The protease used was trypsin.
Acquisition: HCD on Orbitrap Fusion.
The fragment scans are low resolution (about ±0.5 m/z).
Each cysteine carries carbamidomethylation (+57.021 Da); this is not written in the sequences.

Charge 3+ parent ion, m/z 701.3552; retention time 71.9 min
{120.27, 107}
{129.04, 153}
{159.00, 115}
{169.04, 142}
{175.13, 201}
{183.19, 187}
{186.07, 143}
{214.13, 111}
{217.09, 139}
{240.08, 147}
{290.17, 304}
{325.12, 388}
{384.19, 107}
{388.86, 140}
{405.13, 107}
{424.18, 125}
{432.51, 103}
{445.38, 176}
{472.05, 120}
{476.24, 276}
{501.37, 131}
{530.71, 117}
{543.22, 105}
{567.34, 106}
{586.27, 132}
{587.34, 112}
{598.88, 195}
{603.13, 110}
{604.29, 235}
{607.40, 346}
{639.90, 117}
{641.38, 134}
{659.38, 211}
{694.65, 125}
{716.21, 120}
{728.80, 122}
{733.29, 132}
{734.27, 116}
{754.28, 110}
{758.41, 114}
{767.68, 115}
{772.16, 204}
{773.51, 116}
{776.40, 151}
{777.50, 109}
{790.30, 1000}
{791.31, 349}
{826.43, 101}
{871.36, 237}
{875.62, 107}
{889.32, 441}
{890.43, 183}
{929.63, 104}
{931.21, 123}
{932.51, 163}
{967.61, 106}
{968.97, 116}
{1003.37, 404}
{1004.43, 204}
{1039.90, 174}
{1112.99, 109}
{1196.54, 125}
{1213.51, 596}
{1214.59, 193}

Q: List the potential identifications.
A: VSAGSVFGALPLNVGEQADDR
Confidence in the match: 0.99

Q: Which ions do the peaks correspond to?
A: [(159.00, "a2"), (169.04, "b2-H2O"), (175.13, "y1"), (240.08, "b3-H2O"), (290.17, "y2"), (384.19, "b5-H2O"), (405.13, "y3"), (445.38, "b10++ or y8++"), (476.24, "y4"), (501.37, "b6"), (586.27, "y5-H2O"), (604.29, "y5"), (607.40, "y11++ or b13++"), (716.21, "y6-NH3"), (733.29, "y6"), (758.41, "b9-H2O"), (776.40, "b9"), (790.30, "y7"), (791.31, "y7 iso1"), (871.36, "y8-H2O or b10-H2O"), (889.32, "y8"), (890.43, "y8 iso1"), (1003.37, "y9"), (1004.43, "y9 iso1"), (1213.51, "y11"), (1214.59, "y11 iso1")]

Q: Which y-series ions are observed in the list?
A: y1, y2, y3, y4, y5, y6, y7, y8, y9 and y11.

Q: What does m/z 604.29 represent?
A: m/z 604.29 is identified as y5, representing the last 5 residues (QADDR), charge 1+.

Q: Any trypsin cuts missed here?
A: No missed sites.

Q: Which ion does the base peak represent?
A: m/z 790.30 is y7: the last 7 residues (GEQADDR), charge 1+.